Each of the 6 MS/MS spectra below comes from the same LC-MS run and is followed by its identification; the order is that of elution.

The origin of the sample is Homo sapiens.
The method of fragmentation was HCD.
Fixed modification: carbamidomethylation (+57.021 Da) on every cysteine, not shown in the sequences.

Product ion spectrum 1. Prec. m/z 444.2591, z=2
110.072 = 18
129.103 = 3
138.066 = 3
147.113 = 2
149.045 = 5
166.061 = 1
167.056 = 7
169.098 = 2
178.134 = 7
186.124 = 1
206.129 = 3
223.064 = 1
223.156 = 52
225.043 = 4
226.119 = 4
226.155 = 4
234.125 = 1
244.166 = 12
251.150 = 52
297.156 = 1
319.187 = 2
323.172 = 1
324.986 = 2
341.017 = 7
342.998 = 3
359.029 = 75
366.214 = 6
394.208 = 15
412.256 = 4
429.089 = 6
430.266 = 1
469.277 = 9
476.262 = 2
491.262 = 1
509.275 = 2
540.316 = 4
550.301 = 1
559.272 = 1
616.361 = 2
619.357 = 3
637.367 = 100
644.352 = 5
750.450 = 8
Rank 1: HLPAGPAPK, 99%
Matched peaks:
m/z 147.113: y1
m/z 244.166: y2
m/z 412.256: y4
m/z 469.277: y5
m/z 540.316: y6
m/z 637.367: y7
m/z 319.187: y7(2+)
m/z 750.450: y8
m/z 251.150: b2
m/z 476.262: b5
m/z 644.352: b7
m/z 129.103: y1-18
m/z 226.155: y2-18
m/z 223.156: a2
m/z 616.361: a7
m/z 169.098: internal PA
m/z 226.119: internal PAG
m/z 297.156: internal AGPA
m/z 323.172: internal PAGP
m/z 394.208: internal PAGPA
m/z 491.262: internal PAGPAP
m/z 110.072: H immonium

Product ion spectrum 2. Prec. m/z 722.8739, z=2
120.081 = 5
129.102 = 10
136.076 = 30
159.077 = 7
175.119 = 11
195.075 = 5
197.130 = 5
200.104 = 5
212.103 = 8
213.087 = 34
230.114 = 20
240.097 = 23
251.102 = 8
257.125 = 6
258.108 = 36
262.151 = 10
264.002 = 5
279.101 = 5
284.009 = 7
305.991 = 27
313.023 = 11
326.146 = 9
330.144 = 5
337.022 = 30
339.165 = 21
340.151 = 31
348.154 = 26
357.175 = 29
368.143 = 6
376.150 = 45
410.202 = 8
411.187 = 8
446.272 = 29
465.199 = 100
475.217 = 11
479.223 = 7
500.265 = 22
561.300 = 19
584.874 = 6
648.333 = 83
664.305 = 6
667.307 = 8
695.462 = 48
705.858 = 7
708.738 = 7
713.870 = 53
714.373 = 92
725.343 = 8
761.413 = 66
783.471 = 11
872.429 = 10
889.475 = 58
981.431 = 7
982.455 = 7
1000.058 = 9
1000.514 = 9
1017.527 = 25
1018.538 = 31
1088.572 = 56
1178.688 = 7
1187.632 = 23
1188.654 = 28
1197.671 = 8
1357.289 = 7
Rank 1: QEVAQQISDAISR, 99%
Matched peaks:
m/z 175.119: y1
m/z 262.151: y2
m/z 446.272: y4
m/z 561.300: y5
m/z 648.333: y6
m/z 761.413: y7
m/z 889.475: y8
m/z 1017.527: y9
m/z 1088.572: y10
m/z 1187.632: y11
m/z 258.108: b2
m/z 357.175: b3
m/z 1000.514: y9-17
m/z 500.265: y9-18(2+)
m/z 240.097: b2-18
m/z 339.165: b3-18
m/z 340.151: b3-17
m/z 410.202: b4-18
m/z 411.187: b4-17
m/z 667.307: b6-17
m/z 982.455: b9-17
m/z 230.114: a2
m/z 713.870: prec-18(2+)
m/z 200.104: internal AQ
m/z 257.125: internal QQ
m/z 714.373: prec-18(2+) iso1
m/z 1018.538: y9 iso1

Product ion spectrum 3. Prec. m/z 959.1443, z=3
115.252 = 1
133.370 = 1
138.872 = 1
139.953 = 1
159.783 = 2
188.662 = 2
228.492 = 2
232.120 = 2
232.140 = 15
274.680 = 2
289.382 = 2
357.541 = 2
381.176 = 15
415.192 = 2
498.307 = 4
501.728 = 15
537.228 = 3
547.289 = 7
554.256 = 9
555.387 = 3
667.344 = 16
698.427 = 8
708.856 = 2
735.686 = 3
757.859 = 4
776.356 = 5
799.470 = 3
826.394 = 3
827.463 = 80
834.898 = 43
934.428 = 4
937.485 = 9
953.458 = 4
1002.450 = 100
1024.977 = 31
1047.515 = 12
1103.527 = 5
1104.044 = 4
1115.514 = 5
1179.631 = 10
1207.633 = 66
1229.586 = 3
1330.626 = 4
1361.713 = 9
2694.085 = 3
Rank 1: RLLDSLEPPGEPGPSTNIPENDTVDGR, 90%
Matched peaks:
m/z 232.140: y2
m/z 547.289: y5
m/z 776.356: y7
m/z 1002.450: y9
m/z 501.728: y9(2+)
m/z 1229.586: y11
m/z 1330.626: y12
m/z 757.859: y14(2+)
m/z 834.898: y16(2+)
m/z 1024.977: y20(2+)
m/z 498.307: b4
m/z 698.427: b6
m/z 827.463: b7
m/z 1207.633: b11
m/z 1361.713: b13
m/z 937.485: b18(2+)
m/z 826.394: y16-17(2+)
m/z 799.470: a7
m/z 1179.631: a11
m/z 953.458: prec-17(3+)
m/z 381.176: internal EPPG
m/z 554.256: internal PGPSTN

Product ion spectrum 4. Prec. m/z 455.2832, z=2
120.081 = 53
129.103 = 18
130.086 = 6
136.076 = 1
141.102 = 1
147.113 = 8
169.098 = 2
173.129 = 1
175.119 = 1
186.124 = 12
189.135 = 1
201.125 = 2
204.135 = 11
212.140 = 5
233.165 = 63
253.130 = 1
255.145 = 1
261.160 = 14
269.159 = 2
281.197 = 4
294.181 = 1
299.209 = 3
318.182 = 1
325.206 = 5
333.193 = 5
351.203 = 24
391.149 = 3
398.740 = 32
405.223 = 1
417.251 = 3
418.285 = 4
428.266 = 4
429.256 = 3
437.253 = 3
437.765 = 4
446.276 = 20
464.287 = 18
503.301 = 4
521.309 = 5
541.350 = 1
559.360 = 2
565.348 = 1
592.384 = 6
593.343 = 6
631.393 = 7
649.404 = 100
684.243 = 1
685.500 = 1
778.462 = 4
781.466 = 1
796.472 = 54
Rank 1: LFKGLFGK, 99%
Matched peaks:
m/z 147.113: y1
m/z 204.135: y2
m/z 351.203: y3
m/z 464.287: y4
m/z 521.309: y5
m/z 649.404: y6
m/z 325.206: y6(2+)
m/z 796.472: y7
m/z 398.740: y7(2+)
m/z 261.160: b2
m/z 446.276: b4
m/z 559.360: b5
m/z 129.103: y1-18
m/z 130.086: y1-17
m/z 186.124: y2-18
m/z 333.193: y3-18
m/z 428.266: b4-18
m/z 541.350: b5-18
m/z 233.165: a2
m/z 418.285: a4
m/z 299.209: internal KGL
m/z 318.182: internal GLF
m/z 120.081: F immonium

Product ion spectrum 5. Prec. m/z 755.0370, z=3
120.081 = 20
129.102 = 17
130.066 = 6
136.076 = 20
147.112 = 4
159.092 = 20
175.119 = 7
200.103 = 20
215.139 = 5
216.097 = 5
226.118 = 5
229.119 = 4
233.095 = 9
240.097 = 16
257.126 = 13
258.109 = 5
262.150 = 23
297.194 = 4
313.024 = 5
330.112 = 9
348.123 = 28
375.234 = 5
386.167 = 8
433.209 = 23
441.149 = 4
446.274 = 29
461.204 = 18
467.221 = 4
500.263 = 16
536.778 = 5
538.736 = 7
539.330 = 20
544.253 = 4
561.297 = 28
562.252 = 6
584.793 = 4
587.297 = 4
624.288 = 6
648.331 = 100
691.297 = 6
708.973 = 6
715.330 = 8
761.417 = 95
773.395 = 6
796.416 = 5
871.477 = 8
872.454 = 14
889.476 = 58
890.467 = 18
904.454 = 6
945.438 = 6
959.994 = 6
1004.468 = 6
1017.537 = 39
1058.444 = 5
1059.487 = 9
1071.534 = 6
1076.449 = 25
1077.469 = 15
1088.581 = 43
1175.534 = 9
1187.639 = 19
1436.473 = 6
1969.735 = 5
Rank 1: MTDITEQQEVAQQISDAISR, 99%
Matched peaks:
m/z 175.119: y1
m/z 262.150: y2
m/z 375.234: y3
m/z 446.274: y4
m/z 561.297: y5
m/z 648.331: y6
m/z 761.417: y7
m/z 889.476: y8
m/z 1017.537: y9
m/z 1088.581: y10
m/z 1187.639: y11
m/z 233.095: b2
m/z 348.123: b3
m/z 461.204: b4
m/z 562.252: b5
m/z 691.297: b6
m/z 1076.449: b9
m/z 1175.534: b10
m/z 871.477: y8-18
m/z 872.454: y8-17
m/z 500.263: y9-18(2+)
m/z 1071.534: y10-17
m/z 330.112: b3-18
m/z 544.253: b5-18
m/z 1058.444: b9-18
m/z 433.209: a4
m/z 200.103: internal AQ
m/z 215.139: internal IT
m/z 229.119: internal DI
m/z 240.097: internal EQ-18
m/z 257.126: internal QQ
m/z 258.109: internal EQ
m/z 386.167: internal EQQ

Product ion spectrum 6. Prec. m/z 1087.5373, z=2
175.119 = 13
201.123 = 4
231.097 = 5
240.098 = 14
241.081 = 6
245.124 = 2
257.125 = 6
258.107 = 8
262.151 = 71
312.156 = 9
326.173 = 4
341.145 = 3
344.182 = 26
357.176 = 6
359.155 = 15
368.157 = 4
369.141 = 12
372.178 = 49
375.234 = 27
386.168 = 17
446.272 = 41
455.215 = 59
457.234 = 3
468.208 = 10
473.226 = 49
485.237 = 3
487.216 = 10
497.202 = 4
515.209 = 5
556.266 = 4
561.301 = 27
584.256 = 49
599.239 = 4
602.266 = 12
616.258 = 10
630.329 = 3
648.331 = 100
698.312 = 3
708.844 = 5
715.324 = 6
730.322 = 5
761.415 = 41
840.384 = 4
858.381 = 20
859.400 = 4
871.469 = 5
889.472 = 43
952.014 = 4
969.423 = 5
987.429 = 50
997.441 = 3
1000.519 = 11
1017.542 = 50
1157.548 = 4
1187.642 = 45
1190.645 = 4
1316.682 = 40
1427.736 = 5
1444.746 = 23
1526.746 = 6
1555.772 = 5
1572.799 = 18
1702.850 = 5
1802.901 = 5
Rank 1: [Acetyl]-TDITEQQEVAQQISDAISR, 99%
Matched peaks:
m/z 175.119: y1
m/z 262.151: y2
m/z 375.234: y3
m/z 446.272: y4
m/z 561.301: y5
m/z 648.331: y6
m/z 761.415: y7
m/z 889.472: y8
m/z 1017.542: y9
m/z 1187.642: y11
m/z 1316.682: y12
m/z 1444.746: y13
m/z 1572.799: y14
m/z 1802.901: y16
m/z 372.178: b3
m/z 473.226: b4
m/z 602.266: b5
m/z 730.322: b6
m/z 858.381: b7
m/z 987.429: b8
m/z 1157.548: b10
m/z 1526.746: b13
m/z 245.124: y2-17
m/z 630.329: y6-18
m/z 871.469: y8-18
m/z 1000.519: y9-17
m/z 1427.736: y13-17
m/z 1555.772: y14-17
m/z 241.081: b2-18
m/z 455.215: b4-18
m/z 584.256: b5-18
m/z 840.384: b7-18
m/z 969.423: b8-18
m/z 231.097: a2
m/z 344.182: a3
m/z 201.123: internal IS
m/z 240.098: internal EQ-18
m/z 257.125: internal QQ
m/z 258.107: internal EQ
m/z 341.145: internal TEQ-18
m/z 357.176: internal QEV
m/z 359.155: internal TEQ
m/z 368.157: internal EQQ-18
m/z 386.168: internal EQQ
m/z 485.237: internal QQEV
m/z 487.216: internal TEQQ
m/z 515.209: internal EQQE